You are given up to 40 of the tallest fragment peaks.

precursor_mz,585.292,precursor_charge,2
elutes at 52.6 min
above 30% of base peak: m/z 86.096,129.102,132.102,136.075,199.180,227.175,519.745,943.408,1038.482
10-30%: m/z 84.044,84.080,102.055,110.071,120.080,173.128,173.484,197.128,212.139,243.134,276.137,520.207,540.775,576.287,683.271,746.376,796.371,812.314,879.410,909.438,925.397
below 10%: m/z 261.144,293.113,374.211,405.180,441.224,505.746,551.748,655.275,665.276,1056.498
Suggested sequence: LIM(+15.99)KEDYEL (almost certain)
Molecular formula: C52H84N10O18S; Monoisotopic mass: 1168.5686 Da; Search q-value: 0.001; Protein match: Receptor-interacting serine/threonine-protein kinase 2 (RIPK2, O43353); Protein positions: 468-476; Order not shown by the fragments: K4-D6
Fragment annotation: {"y1": 132.102, "y2": 261.144, "y6": 796.371, "y7": 943.408, "y8": 1056.498, "b2": 227.175, "b3": 374.211, "b6": 746.376, "b7": 909.438, "b8": 1038.482, "b8 2+": 519.745, "y2-H2O": 243.134, "y7-CH4SO": 879.410, "y7-H2O": 925.397, "a2": 199.180, "precursor-H2O 2+": 576.287, "internal-M(+15.99)K": 276.137, "internal-YE": 293.113, "internal-M(+15.99)KE": 405.180, "internal-M(+15.99)KED": 520.207, "immonium E-H2O": 84.044, "immonium K-NH3": 84.080, "immonium L/I": 86.096, "immonium E": 102.055, "immonium Y": 136.075}

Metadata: organism=Homo sapiens. Sample details: run type: fraction series; strain: SK-N-MC expressing HLA-A*02:01; material: cells; health: Ewing sarcoma; treatment: interferon gamma; dose: 100 IU/mL; time: 24 h; extract: HLA class I peptides (bb7.2 immunoprecipitation); fraction: 1. Peptides analyzed as is, no protease digest. For these measurements the instrument was Orbitrap Fusion and fragmentation was done by HCD.